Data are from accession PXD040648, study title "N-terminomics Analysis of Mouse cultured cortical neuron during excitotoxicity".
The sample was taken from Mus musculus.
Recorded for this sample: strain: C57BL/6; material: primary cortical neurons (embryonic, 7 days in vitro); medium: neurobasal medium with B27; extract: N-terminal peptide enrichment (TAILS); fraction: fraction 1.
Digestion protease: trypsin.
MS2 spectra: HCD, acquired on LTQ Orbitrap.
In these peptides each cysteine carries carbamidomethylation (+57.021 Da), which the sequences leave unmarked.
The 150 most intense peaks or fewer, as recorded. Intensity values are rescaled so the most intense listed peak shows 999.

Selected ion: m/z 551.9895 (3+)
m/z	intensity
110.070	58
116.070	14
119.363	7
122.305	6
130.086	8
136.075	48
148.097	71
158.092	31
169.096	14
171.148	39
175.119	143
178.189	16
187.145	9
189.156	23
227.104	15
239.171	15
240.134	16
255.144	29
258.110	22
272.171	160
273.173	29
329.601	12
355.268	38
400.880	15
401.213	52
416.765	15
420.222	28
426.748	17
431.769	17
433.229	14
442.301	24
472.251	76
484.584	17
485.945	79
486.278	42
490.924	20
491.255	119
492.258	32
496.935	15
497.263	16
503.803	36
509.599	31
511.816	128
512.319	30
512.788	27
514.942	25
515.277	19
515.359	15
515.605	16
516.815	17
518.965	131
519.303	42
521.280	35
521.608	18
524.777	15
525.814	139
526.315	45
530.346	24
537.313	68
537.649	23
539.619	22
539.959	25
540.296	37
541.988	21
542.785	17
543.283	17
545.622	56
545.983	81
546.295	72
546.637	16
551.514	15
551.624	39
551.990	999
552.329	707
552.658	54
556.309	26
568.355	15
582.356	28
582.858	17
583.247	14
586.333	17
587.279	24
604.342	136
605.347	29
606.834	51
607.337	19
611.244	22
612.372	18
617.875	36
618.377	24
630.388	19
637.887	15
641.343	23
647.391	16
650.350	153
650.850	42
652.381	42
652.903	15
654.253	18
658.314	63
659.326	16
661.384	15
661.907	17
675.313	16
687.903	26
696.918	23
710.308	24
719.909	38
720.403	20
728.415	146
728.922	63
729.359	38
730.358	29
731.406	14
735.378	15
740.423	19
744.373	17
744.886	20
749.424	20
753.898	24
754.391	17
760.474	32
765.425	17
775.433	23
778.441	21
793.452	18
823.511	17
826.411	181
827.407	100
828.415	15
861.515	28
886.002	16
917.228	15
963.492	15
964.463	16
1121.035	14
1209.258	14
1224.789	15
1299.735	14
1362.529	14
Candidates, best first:
1. VVK[Dimethyl]STSYTK[Dimethyl]IASASR (90%)
Monoisotopic mass: 1652.9461 Da
Precursor error: +0.3 ppm
Bond coverage: 14 of 14
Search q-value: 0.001
Protein: Serine/threonine-protein kinase DCLK1 (Dclk1, Q9JLM8)
Protein's organism: Mus musculus
Order not fixed by the main ion series: none
Marked peaks:
| m/z | ion |
|---|---|
| 551.990 | prec³⁺ |
| 552.329 | prec³⁺ iso1 |
| 650.350 | y12²⁺ |
| 728.415 | y13²⁺ |
| 175.119 | y1 |
| 525.814 | b9²⁺ |
| 604.342 | y6 |
| 518.965 | y14³⁺ |
| 491.255 | y5 |
| 545.983 | prec-H2O³⁺ |
| 485.945 | y13³⁺ |
| 728.922 | y13²⁺ iso1 |
| 552.658 | prec³⁺ iso2 |
| 606.834 | y11²⁺ |
| 136.075 | immonium Y |
| 526.315 | b9²⁺ iso1 |
| 652.381 | b12-H2O²⁺ |
| 650.850 | y12²⁺ iso1 |
| 486.278 | y13³⁺ iso1 |
| 519.303 | y14³⁺ iso1 |
| 171.148 | a2 |
| 719.909 | y13-NH3²⁺ |
| 355.268 | b3 |
| 617.875 | b11²⁺ |
| 492.258 | y5 iso1 |
| 760.474 | y7 |
| 158.092 | y1-NH3 |
| 605.347 | y6 iso1 |
| 420.222 | y4 |
| 582.356 | b10²⁺ |
| 861.515 | y8 |
| 512.788 | y9²⁺ |
| 687.903 | b13-H2O²⁺ |
| 556.309 | y10²⁺ |
| 442.301 | b4 |
| 618.377 | b11²⁺ iso1 |
| 641.343 | y12-H2O²⁺ |
| 775.433 | b7-H2O |
| 696.918 | b13²⁺ |
| 630.388 | b6 |
| 740.423 | b14²⁺ |
| 607.337 | y11²⁺ iso1 |
| 793.452 | b7 |
| 612.372 | b6-H2O |
| 582.858 | b10²⁺ iso1 |
| 586.333 | y6-H2O |
| 516.815 | b9-H2O²⁺ |
| 661.384 | b12²⁺ |
| 731.406 | b14-H2O²⁺ |